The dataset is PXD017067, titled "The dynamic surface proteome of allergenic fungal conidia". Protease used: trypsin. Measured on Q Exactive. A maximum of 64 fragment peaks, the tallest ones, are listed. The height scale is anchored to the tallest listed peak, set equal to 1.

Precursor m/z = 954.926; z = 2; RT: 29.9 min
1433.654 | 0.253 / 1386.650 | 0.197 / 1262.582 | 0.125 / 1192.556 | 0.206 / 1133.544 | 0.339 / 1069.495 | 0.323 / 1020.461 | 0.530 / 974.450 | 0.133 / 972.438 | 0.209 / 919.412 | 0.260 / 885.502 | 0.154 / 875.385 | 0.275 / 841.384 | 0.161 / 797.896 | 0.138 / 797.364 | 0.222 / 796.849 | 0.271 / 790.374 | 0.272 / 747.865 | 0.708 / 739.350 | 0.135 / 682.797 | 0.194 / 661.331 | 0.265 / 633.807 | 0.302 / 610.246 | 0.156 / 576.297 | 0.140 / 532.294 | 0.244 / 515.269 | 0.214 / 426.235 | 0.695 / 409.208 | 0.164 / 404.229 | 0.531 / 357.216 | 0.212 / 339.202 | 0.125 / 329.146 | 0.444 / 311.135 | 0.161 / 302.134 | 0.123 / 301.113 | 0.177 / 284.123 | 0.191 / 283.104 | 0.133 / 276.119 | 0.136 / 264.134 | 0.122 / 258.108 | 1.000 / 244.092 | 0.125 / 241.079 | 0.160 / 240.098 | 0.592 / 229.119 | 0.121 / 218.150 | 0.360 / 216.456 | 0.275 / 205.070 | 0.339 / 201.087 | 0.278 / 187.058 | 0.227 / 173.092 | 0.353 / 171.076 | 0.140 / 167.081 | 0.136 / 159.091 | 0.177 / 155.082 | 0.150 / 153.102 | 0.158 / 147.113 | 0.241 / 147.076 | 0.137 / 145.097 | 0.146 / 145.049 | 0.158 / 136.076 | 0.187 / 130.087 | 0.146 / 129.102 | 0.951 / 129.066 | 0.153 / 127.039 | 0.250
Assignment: SSTAEGNELTEEEQWAK
Estimated confidence: secure
Molecular formula: C79H121N21O34
Calculated monoisotopic mass: 1907.8385 Da
Intensity explained: 41%
Backbone bonds with an ion: 11 of 16
Measured neutral mass: 1907.837 Da
Fragment assignments:
129.102: y1-H2O+
130.087: y1-NH3+
147.076: a2+
147.113: y1+
159.091: immonium W
218.150: y2+
258.108: b3-H2O+
276.119: b3+
283.104: internal EGN-H2O
284.123: internal TAE-H2O
301.113: internal EGN
302.134: internal TAE
329.146: b4-H2O+
404.229: y3+
661.331: y5+
790.374: y6+
919.412: y7+
1020.461: y8+
1133.544: y9+
1262.582: y10+
1433.654: y12+